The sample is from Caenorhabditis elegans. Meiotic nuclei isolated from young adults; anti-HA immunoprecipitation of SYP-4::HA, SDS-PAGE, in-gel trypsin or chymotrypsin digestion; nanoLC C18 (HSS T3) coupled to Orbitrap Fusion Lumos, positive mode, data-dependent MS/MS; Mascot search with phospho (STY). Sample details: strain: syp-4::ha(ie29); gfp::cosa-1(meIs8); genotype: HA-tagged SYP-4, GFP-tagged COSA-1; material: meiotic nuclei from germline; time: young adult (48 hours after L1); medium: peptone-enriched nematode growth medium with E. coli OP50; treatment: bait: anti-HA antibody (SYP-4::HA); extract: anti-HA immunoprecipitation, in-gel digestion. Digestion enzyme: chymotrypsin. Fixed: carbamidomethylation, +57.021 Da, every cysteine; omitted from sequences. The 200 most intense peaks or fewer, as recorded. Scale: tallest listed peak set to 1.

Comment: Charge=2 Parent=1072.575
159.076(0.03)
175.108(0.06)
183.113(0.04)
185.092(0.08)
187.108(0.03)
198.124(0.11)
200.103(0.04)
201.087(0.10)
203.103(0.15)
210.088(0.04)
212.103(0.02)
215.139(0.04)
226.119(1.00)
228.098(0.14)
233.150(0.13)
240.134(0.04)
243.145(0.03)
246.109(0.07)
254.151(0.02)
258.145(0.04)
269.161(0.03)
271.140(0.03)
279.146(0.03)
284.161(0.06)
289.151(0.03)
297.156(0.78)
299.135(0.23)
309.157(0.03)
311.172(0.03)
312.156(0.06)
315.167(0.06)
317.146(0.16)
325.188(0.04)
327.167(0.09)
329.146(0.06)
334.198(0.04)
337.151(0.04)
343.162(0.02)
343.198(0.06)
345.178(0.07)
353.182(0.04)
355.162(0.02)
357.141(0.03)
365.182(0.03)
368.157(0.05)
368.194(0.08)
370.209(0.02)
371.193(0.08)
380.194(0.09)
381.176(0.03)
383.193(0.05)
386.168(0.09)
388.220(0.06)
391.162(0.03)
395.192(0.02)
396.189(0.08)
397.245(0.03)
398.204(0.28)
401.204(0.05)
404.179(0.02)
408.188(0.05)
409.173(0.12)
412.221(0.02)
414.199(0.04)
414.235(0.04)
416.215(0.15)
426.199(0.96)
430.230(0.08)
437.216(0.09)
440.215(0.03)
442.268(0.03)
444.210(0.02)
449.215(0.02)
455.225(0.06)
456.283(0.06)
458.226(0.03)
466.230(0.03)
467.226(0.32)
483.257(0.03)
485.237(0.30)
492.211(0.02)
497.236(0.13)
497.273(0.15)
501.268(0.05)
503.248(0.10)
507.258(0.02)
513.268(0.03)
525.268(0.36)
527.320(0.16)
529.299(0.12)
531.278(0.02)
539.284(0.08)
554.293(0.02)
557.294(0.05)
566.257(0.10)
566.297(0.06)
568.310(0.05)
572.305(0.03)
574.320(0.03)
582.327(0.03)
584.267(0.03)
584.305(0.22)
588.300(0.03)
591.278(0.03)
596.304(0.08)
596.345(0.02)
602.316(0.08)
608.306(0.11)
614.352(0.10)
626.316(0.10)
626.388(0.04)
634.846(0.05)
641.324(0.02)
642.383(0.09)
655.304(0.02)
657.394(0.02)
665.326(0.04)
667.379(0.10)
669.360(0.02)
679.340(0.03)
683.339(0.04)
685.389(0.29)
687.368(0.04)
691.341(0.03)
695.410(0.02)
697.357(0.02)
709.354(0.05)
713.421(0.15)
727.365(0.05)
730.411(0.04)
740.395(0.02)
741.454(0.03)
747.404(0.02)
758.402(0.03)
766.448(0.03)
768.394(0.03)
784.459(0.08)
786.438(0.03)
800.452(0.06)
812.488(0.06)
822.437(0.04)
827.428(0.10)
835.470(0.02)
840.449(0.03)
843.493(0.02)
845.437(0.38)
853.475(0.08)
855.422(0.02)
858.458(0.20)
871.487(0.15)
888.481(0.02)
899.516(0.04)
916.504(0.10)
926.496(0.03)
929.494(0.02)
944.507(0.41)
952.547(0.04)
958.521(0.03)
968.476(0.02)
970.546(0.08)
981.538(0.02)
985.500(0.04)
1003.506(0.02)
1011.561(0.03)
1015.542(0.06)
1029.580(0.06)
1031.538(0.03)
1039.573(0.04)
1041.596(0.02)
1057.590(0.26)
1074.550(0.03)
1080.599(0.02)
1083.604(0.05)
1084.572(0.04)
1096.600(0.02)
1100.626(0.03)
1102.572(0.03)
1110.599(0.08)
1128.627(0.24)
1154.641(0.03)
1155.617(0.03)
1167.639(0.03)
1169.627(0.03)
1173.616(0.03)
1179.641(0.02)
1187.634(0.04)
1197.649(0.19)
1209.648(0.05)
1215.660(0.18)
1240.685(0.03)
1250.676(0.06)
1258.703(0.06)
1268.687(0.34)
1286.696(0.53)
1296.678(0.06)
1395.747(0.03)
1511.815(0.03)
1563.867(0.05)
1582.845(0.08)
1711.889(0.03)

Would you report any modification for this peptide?
Nope.

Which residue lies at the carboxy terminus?
L/I, leucine or isoleucine.

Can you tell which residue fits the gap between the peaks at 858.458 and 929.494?
The separation is 71.036, consistent with alanine (A) at residue mass 71.037.

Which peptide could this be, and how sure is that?
ASSAVSVKDVLASAPQAEVTTL
Certainty: near certain, 99%

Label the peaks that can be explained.
b2	159.076
y2-H2O	215.139
b3-H2O	228.098
y2	233.150
internal-SAV-H2O	240.134
b3	246.109
internal-SAV	258.145
a4	289.151
internal-APQ	297.156
b4-H2O	299.135
b4	317.146
internal-ASAP	327.167
internal-QAE	329.146
y3	334.198
internal-VKD	343.198
internal-SSAV	345.178
internal-APQA	368.194
a5	388.220
b5-H2O	398.204
internal-AEVT	401.204
b5	416.215
internal-PQAE	426.199
internal-SVKD	430.230
internal-VKDV	442.268
internal-KDVL	456.283
b6-H2O	485.237
b6	503.248
internal-PQAEV	525.268
b11 2+	529.299
a7	574.320
b7-H2O	584.305
b7	602.316
internal-PQAEVT	626.316
b14-H2O 2+	634.846
b8	730.411
b16-H2O 2+	747.404
b9-H2O	827.428
y8-H2O	840.449
b9	845.437
y8	858.458
b10-H2O	926.496
y9	929.494
b10	944.507
b11-H2O	1039.573
b11	1057.590
a12	1100.626
b12	1128.627
b13-H2O	1197.649
b13	1215.660
a14	1258.703
b14-H2O	1268.687
b14	1286.696
b16	1511.815
b17	1582.845
b18	1711.889

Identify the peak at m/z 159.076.
Peak m/z 159.076 -> b2: the first 2 residues (AS), charge 1+.